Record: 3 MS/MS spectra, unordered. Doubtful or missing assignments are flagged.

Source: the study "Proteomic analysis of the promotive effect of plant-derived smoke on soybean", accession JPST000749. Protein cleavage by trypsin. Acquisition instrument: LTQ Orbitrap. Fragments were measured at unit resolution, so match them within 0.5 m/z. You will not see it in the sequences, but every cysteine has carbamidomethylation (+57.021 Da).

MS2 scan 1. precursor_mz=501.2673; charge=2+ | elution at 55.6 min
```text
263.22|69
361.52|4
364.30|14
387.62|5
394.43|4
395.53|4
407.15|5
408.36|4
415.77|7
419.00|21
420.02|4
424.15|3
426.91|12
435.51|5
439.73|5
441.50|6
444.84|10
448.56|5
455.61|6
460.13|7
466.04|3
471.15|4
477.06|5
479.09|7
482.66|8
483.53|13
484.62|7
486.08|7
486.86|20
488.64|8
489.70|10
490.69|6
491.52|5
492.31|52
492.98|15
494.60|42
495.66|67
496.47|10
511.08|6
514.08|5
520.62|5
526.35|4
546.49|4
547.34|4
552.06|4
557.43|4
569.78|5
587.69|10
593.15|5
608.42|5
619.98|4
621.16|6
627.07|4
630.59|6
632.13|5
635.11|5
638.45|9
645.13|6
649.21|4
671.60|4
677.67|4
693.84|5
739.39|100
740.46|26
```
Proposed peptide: LLHPFMPF
ID confidence: strong
Other contenders: none
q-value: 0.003
Assignments:
m/z 263.22: y2
m/z 364.30: b3
m/z 419.00: b7^2
m/z 444.84: y7^2
m/z 492.31: precursor-18^2
m/z 608.42: b5
m/z 638.45: y5
m/z 739.39: b6
m/z 740.46: b6 13C

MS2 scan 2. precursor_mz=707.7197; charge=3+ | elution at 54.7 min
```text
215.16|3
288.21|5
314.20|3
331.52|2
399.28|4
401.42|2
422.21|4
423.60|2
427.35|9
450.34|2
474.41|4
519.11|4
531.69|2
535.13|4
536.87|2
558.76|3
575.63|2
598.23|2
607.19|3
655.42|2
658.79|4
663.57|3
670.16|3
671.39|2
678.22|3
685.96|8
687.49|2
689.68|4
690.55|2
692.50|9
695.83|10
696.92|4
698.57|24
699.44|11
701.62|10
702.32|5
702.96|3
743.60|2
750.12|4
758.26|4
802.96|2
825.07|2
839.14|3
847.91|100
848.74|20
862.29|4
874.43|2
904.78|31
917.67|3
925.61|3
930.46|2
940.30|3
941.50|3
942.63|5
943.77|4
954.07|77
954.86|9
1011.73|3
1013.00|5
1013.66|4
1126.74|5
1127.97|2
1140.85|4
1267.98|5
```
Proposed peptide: TLVLPVPSFNVINGGSHAGNK
ID confidence: strong
Other contenders: none
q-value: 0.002
Assignments:
m/z 215.16: b2
m/z 314.20: b3
m/z 427.35: b4
m/z 692.50: a7 or y14-18^2
m/z 701.62: y14^2
m/z 750.12: y15^2
m/z 847.91: y17^2
m/z 904.78: y18^2
m/z 954.07: y19^2

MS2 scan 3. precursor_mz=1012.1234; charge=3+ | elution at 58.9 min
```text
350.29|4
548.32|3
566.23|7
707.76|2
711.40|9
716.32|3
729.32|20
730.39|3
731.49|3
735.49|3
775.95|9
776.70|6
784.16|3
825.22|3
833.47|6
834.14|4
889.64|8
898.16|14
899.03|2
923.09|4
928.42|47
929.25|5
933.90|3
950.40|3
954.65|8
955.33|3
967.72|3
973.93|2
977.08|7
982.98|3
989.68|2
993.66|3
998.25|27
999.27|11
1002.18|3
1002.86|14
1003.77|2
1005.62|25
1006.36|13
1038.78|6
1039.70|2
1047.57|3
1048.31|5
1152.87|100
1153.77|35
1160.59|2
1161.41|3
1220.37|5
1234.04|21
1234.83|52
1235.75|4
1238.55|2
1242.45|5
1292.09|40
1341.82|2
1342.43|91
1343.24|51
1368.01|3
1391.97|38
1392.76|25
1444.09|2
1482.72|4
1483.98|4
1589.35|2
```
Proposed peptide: SYVTDYPIVSIEDPFDQDDWEHYAK isolated at M+2
ID confidence: moderate
Other contenders: SYVTDYPIVSIEDPFDQ[+0.9840]DDWEHYAK isolated at M+1 (very weak)
Assignments, assuming the first:
m/z 350.29: b3
m/z 548.32: b5-18
m/z 566.23: b5
m/z 711.40: b6-18
m/z 729.32: b6
m/z 730.39: b6 13C
m/z 775.95: y12^2
m/z 898.16: y14^2
m/z 928.42: y23^3
m/z 954.65: y15^2
m/z 998.25: y16^2
m/z 1005.62: precursor-18^3
m/z 1047.57: y17^2
m/z 1152.87: y19^2
m/z 1234.04: y20^2
m/z 1238.55: b11
m/z 1342.43: y22^2
m/z 1391.97: y23^2
m/z 1482.72: b13